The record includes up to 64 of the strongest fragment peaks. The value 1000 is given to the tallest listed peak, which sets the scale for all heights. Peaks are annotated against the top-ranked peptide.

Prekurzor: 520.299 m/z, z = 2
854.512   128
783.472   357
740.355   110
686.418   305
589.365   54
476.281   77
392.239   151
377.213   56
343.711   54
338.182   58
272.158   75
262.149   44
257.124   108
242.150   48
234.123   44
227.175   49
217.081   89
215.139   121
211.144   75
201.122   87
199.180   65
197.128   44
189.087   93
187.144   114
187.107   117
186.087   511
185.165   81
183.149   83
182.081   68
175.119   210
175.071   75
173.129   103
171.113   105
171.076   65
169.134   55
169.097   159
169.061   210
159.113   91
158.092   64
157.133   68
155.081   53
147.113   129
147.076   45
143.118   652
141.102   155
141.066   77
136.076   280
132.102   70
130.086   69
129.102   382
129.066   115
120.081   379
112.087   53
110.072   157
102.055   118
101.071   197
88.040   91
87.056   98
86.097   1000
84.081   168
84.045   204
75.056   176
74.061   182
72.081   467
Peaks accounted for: [(72.081, "immonium V"), (74.061, "immonium T"), (84.045, "immonium Q-NH3"), (86.097, "immonium L/I"), (101.071, "immonium Q"), (112.087, "immonium R-NH3"), (158.092, "a2"), (169.061, "b2-NH3"), (175.119, "y1"), (186.087, "b2"), (257.124, "b3"), (343.711, "y6 2+"), (377.213, "y3"), (392.239, "y7 2+"), (476.281, "y4"), (589.365, "y5"), (686.418, "y6"), (783.472, "y7"), (854.512, "y8")]
Best candidate: GQAPPLVTTR - 0.99
Elemental formula: C45H78N14O14 | Theoretical neutral mass: 1038.5822 Da | Matched intensity: 45% | Backbone bonds with an ion: 7 of 9 | Order not fixed by the main ion series: G1-Q2

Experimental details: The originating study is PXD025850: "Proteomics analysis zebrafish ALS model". Biological source: Danio rerio. Proteomics of 6 day old zebrafish larvae comparing a stable C9orf72 knockdown line (C9-miR, synthetic miRNA) with wild-type siblings. The study asks how reduced C9orf72 function alters the larval proteome in an ALS/FTD model. Experimental condition: material: whole larvae; time: 6 days post fertilization. Digest: trypsin. Data were collected on Q Exactive.